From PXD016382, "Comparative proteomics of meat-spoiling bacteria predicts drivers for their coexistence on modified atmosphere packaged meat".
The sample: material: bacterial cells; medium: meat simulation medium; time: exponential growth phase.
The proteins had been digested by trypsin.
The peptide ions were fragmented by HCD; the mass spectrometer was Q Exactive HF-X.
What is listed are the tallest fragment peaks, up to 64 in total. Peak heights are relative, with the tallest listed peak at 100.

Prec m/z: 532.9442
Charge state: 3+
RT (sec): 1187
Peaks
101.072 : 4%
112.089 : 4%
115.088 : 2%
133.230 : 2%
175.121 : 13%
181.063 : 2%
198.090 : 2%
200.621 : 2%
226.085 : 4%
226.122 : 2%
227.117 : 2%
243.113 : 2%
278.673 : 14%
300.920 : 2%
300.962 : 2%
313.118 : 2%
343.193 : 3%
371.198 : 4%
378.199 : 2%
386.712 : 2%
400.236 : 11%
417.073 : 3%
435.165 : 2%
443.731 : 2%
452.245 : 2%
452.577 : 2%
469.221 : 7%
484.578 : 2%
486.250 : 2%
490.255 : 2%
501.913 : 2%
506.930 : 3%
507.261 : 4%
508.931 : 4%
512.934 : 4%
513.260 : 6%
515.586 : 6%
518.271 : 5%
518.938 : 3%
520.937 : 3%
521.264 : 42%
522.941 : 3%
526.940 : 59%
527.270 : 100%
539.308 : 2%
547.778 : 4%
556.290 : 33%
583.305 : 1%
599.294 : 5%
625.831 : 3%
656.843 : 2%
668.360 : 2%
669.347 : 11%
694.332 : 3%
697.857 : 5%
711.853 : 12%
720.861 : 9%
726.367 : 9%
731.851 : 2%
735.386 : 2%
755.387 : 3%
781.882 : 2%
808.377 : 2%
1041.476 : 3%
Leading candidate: QNSRPQNSERPQR, very high
Modifications: none; Mass error: +14.5 ppm; Matched intensity: 71%; Bond coverage: 10 of 12; Specificity: one end was not made by the enzyme
Assignments: 101.072 -> a1, 112.089 -> immonium R-NH3, 175.121 -> y1, 200.621 -> y3++, 226.085 -> b2-NH3, 226.122 -> internal-PQ, 243.113 -> b2, 278.673 -> y4++, 313.118 -> b3-NH3, 343.193 -> y5++, 378.199 -> y6-NH3++, 386.712 -> y6++, 400.236 -> y3, 443.731 -> y7++, 469.221 -> b4-NH3, 486.250 -> b4, 490.255 -> y12+++, 526.940 -> parent-H2O+++, 527.270 -> parent-NH3+++, 539.308 -> y4-NH3, 547.778 -> y9-NH3++, 556.290 -> y9++, 583.305 -> b5, 599.294 -> b10++, 625.831 -> y10-NH3++, 668.360 -> y5-NH3, 669.347 -> y11-NH3++, 694.332 -> b6-NH3, 711.853 -> b12++, 726.367 -> y12-NH3++, 755.387 -> y6-NH3, 808.377 -> b7-NH3, 1041.476 -> b9